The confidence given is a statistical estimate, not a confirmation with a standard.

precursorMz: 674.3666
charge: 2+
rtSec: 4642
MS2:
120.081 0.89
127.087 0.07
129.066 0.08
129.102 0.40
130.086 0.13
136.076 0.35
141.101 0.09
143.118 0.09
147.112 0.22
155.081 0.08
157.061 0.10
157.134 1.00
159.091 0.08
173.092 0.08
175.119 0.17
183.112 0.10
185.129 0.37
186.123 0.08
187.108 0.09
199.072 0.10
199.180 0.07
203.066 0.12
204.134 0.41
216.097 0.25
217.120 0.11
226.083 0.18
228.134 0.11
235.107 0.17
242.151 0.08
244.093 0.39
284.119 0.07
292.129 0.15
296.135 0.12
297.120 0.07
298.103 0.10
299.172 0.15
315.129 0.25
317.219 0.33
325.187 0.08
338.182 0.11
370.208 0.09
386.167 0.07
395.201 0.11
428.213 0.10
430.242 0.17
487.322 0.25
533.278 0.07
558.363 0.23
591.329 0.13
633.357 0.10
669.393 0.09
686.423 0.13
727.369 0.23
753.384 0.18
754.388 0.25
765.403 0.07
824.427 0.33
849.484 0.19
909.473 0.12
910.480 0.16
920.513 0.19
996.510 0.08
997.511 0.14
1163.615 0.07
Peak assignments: y1 = 147.112; y2 = 204.134; y3 = 317.219; y5 = 487.322; y6 = 558.363; y7 = 686.423; y8 = 849.484; y9 = 920.513; y11 = 1163.615; b2 = 185.129; b3 = 299.172; b4 = 428.213; y1-H2O = 129.102; y1-NH3 = 130.086; y2-H2O = 186.123; y2-NH3 = 187.108; y7-NH3 = 669.393; a2 = 157.134; internal AGL = 242.151; internal NEA-H2O = 297.120; internal NEA = 315.129; internal QAGL = 370.208; immonium Y = 136.076
Assignment: AINEAYQAGLIGK
ID confidence: 99%
Modifications: none
Elemental formula: C60H98N16O19
Cleavages seen: 10 of 12
Protein match: NADH dehydrogenase [ubiquinone] flavoprotein 1, mitochondrial (NUO51, A0A229WNV9)
Taxon: Aspergillus fumigatus
Order not shown by the fragments: A1-I2, G9-L10

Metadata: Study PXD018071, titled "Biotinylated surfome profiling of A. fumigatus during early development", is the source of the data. Source species: Aspergillus fumigatus CEA10. Protease for the digest: trypsin. Acquisition instrument: Q Exactive HF.